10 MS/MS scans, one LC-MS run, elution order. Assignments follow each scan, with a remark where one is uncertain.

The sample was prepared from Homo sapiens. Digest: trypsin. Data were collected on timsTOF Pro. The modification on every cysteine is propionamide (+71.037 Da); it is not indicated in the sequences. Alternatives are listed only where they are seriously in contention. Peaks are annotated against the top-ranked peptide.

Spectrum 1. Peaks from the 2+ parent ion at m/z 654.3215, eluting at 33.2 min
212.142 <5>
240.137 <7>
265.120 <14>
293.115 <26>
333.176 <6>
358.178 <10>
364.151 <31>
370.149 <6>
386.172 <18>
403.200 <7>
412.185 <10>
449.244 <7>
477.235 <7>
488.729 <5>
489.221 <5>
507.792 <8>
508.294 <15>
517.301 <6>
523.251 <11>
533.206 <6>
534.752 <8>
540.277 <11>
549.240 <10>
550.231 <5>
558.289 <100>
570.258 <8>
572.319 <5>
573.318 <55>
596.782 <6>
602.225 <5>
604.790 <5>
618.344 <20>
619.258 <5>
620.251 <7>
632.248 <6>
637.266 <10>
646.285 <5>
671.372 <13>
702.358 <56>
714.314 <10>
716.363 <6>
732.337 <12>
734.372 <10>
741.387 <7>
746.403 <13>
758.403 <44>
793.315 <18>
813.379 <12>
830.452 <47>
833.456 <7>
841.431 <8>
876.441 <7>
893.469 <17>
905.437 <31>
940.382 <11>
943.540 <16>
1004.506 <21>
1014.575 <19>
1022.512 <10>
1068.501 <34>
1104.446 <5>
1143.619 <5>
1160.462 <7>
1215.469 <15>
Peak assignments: 333.18 y3, 558.29 y5, 671.37 y6, 758.40 y7, 550.23 b4, 637.27 b5, 540.28 y5-18, 533.21 b4-17, 619.26 b5-18, 732.34 b6-18, 412.19 int PQGE
Candidate: [Formyl]-QVYMSLPQGEK, probability 30%; or other, probability 70%

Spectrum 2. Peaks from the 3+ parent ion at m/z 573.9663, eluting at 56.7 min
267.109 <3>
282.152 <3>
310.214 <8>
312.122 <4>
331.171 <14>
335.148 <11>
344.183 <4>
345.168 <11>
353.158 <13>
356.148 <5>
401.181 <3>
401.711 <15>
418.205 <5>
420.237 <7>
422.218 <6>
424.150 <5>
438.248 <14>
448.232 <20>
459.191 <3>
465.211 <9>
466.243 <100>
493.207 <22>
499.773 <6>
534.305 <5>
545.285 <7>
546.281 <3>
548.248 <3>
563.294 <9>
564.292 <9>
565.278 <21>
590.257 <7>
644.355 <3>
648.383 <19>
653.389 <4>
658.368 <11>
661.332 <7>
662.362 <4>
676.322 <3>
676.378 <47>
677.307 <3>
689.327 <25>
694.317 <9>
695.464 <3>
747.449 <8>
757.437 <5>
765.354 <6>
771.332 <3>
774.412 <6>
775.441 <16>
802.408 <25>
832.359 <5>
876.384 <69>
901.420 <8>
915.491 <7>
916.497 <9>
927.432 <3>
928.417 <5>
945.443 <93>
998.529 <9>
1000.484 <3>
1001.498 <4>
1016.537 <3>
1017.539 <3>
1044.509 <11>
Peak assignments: 418.21 y3, 565.28 y4, 694.32 y5, 765.35 y6, 945.44 y8, 1044.51 y9, 353.16 b4, 466.24 b5, 563.29 b6, 282.15 b6^2, 676.38 b7, 775.44 b8, 401.18 y3-17, 548.25 y4-17, 927.43 y8-18, 928.42 y8-17, 335.15 b4-18, 448.23 b5-18, 545.29 b6-18, 658.37 b7-18, 757.44 b8-18, 438.25 a5, 648.38 a7, 747.45 a8, 310.21 int PIV
Candidate: HGGTIPIVPT[Dehydrated]AEFQDR, probability 90%
Monoisotopic mass: 1718.8740 Da | Explained intensity: 57% | Organism: Homo sapiens | Residues the ladder does not order: H1-T4, P9-T10, Q14-R16

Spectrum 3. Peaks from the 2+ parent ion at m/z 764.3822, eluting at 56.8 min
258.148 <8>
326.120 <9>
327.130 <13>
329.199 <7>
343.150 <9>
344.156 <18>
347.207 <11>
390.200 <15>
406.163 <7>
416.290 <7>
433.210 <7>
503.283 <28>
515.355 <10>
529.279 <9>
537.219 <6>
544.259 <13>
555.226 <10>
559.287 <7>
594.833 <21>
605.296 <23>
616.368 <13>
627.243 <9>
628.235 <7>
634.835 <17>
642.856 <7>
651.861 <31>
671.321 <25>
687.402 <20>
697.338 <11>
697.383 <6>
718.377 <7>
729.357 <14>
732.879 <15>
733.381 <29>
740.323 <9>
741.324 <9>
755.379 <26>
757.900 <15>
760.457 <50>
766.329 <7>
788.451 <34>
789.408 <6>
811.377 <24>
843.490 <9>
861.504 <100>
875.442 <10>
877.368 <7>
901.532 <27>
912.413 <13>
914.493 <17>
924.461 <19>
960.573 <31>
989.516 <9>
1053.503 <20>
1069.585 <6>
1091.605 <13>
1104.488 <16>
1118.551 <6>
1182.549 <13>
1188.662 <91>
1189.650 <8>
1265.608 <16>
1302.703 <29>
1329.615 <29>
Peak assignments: 390.20 y3, 503.28 y4, 616.37 y5, 687.40 y6, 788.45 y7, 901.53 y8, 327.13 b4, 627.24 b7, 740.32 b8, 912.41 b10, 258.15 y2-17, 1069.59 y10-17, 755.38 precursor-18^2
Candidate: GT[Dehydrated]EGDGQITAILDQK, probability 50%; or GTE[Dehydrated]GDGQITAILDQK, probability 25%; or GTEGD[Dehydrated]GQITAILDQK, probability 10%; or other, probability 15%
Organism: Homo sapiens

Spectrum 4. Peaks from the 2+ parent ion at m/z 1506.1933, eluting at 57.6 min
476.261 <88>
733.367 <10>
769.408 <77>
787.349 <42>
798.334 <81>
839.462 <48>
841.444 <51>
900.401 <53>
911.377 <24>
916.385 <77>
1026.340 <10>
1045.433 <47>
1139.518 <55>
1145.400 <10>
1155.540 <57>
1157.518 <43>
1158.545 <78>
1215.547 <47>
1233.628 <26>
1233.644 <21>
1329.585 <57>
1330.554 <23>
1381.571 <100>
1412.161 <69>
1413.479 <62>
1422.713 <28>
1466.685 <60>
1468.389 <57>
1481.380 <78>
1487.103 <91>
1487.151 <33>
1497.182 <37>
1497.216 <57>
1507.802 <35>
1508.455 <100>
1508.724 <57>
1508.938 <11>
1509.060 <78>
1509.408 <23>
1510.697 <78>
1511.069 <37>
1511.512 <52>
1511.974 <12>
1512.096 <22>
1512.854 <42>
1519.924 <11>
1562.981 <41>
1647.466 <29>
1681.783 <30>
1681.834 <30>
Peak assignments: 769.41 y7, 1155.54 y11, 1412.16 y28^2, 787.35 b8, 916.39 b9, 1157.52 b12, 1329.59 b14, 1466.69 y14-18, 1139.52 b12-18, 1497.18 precursor-18^2
Candidate: STPTAEAEEAGIGDTPSLEDEAAGHVTQ[Deamidated]AR, probability 45%; or other, probability 55%

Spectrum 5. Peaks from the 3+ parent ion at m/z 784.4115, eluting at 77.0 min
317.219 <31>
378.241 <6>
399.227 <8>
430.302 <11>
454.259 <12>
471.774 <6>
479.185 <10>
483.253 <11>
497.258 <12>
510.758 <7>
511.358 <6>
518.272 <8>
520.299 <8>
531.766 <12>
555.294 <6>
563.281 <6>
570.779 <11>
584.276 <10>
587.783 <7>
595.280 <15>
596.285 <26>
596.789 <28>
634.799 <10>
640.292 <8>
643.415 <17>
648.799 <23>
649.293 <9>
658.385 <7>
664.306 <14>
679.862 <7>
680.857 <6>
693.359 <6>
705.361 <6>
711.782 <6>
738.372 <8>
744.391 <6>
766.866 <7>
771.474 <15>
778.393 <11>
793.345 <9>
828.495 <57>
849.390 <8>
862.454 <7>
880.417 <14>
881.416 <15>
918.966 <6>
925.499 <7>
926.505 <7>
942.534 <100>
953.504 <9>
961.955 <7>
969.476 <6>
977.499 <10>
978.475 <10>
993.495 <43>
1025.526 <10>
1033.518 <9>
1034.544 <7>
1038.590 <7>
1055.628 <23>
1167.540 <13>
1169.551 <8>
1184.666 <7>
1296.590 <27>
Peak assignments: 317.22 y3, 430.30 y4, 643.42 y6, 771.47 y7, 828.50 y8, 942.53 y9, 471.77 y9^2, 1055.63 y10, 1184.67 y11, 679.86 y12^2, 399.23 b4, 880.42 b8, 993.50 b9, 497.26 b9^2, 1167.54 b10, 584.28 b10^2, 1296.59 b11, 648.80 b11^2, 925.50 y9-17, 1038.59 y10-17, 483.25 b5-17, 640.29 b11-17^2, 778.39 precursor-18^3, 881.42 b8 iso1, 926.51 y9-17 iso1
Candidate: N[Deamidated]GLLTEHNICEINGQNVIGLK, probability 70%; or NGLLTEHN[Deamidated]ICEINGQNVIGLK, probability 25%
Organism: Homo sapiens

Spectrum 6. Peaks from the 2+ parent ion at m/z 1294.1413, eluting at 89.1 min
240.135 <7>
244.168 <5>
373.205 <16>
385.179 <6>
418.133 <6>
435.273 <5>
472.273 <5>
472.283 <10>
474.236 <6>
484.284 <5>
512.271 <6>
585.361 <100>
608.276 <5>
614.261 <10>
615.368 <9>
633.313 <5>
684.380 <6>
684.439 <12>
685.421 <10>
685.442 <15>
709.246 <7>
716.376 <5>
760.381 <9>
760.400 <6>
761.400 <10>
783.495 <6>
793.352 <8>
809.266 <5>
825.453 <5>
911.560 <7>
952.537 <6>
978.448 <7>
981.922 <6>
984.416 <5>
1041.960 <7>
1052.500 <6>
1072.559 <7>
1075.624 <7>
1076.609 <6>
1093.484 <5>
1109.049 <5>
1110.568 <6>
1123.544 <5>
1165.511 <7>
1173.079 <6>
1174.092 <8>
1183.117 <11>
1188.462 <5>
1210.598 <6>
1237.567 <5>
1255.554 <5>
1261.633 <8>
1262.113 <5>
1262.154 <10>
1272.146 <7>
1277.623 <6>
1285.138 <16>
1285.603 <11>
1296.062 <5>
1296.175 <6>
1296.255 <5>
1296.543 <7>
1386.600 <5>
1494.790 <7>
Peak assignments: 244.17 y2, 373.21 y3, 472.27 y4, 585.36 y5, 684.44 y6, 783.50 y7, 911.56 y8, 1494.79 y12, 1052.50 y17^2, 1109.05 y18^2, 1173.08 y19^2, 484.28 b4, 760.38 b6, 978.45 b8, 1093.48 b9, 1285.14 precursor-18^2, 1285.60 precursor-17^2
Candidate: LEQLFEM[Oxidation]ADQYQ[Deamidated]YQVVLVEPK, probability 50%; or LEQLFEM[Oxidation]ADQ[Deamidated]YQYQVVLVEPK, probability 40%
Organism: Homo sapiens

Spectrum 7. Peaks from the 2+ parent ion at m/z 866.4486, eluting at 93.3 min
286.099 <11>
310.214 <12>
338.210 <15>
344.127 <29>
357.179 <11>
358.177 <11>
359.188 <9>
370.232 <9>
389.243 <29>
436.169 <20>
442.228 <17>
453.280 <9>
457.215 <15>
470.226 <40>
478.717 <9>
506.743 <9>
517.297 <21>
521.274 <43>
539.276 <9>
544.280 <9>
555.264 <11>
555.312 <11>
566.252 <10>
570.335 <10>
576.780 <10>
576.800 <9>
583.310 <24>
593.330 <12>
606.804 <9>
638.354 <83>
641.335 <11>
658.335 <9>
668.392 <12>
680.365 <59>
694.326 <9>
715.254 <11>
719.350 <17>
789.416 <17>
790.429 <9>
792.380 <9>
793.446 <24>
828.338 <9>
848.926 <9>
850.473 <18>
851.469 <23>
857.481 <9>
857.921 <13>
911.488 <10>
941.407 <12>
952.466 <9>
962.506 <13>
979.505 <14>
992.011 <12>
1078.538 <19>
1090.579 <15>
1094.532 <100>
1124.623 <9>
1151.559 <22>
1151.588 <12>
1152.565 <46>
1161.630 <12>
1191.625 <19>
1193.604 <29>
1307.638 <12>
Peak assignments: 389.24 y3, 517.30 y4, 680.37 y5, 793.45 y6, 850.47 y7, 979.51 y8, 1094.53 y9, 1193.60 y10, 1307.64 y11, 338.21 b3, 539.28 b5, 638.35 b6, 521.27 b5-18, 310.21 a3, 857.92 precursor-17^2
Candidate: [Glu->pyro-Glu]-ELLSNVDEGIYQLEK, probability 75%; or other, probability 25%

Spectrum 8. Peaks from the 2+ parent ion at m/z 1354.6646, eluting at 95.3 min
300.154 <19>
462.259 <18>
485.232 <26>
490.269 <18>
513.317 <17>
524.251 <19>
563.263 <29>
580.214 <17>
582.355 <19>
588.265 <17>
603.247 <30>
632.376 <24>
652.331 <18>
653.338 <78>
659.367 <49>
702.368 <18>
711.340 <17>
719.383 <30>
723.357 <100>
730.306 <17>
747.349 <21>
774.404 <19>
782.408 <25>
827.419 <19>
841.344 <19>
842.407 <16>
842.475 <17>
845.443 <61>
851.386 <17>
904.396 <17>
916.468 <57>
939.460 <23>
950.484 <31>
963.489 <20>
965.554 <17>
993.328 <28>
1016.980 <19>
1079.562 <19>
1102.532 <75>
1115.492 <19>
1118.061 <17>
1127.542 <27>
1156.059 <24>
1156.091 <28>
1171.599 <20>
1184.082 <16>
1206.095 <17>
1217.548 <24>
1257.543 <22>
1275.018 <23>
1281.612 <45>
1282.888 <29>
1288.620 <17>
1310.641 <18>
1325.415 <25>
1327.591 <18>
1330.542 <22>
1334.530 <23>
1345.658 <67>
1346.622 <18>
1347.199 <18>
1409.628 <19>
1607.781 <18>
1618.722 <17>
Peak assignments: 652.33 y5, 723.36 y6, 950.48 y8, 300.15 b3, 659.37 b6, 774.40 b7, 845.44 b8, 916.47 b9, 1102.53 b11, 1217.55 b12, 1288.62 b13, 702.37 y12-17^2, 1016.98 y19-17^2, 827.42 b8-18, 1345.66 precursor-18^2
Candidate: VAEVLFDAADAN[Deamidated]AIEEVNLAYENVK, probability 40%; or other, probability 60%

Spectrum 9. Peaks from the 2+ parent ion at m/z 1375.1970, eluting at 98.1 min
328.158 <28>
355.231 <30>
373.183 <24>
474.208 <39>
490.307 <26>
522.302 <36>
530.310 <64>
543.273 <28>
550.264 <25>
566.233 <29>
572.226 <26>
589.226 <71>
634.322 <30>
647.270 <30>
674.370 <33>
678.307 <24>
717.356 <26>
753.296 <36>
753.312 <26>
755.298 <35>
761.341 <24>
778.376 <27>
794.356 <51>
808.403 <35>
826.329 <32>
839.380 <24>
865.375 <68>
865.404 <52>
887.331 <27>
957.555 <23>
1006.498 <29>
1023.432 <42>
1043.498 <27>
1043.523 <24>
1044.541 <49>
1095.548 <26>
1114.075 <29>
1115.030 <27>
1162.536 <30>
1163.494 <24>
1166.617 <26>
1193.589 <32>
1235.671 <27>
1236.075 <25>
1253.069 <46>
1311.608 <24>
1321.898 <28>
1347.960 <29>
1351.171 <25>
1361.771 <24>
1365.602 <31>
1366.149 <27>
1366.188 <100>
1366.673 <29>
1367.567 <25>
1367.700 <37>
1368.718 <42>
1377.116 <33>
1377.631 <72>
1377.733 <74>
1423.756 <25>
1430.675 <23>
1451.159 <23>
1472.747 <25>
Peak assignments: 530.31 y4, 1044.54 y9, 474.21 b4, 589.23 b5, 865.38 b7, 1162.54 b10, 1366.19 precursor-17^2
Candidate: CLADDYIPISAALSSLGTQEVNQLR picked at isotope +1, probability 45%; or other, probability 55%

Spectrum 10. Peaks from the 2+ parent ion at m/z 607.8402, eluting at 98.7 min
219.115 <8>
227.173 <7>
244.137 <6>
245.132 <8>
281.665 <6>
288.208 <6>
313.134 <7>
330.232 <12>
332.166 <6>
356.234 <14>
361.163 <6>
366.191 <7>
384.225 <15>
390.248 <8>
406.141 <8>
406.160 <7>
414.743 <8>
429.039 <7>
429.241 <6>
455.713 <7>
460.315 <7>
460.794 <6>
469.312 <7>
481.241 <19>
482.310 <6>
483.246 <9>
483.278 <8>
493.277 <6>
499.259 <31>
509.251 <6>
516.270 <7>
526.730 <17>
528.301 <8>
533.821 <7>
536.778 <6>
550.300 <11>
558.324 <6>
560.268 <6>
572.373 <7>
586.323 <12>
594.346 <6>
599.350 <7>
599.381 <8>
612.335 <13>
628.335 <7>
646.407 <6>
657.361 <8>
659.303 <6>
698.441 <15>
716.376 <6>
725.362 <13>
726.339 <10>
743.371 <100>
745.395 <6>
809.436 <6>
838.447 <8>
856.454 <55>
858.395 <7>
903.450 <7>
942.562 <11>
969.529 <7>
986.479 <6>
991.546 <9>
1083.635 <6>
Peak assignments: 384.23 b4, 499.26 b5, 743.37 b7, 856.45 b8, 969.53 b9, 481.24 b5-18, 725.36 b7-18, 726.34 b7-17, 838.45 b8-18
Candidate: QAALDPFILLN, probability 95%
Monoisotopic mass: 1213.6707 Da | Explained intensity: 38% | Organism: Homo sapiens | Specificity: one end was not made by the enzyme | Residues the ladder does not order: Q1-L4, P6-F7, L10-N11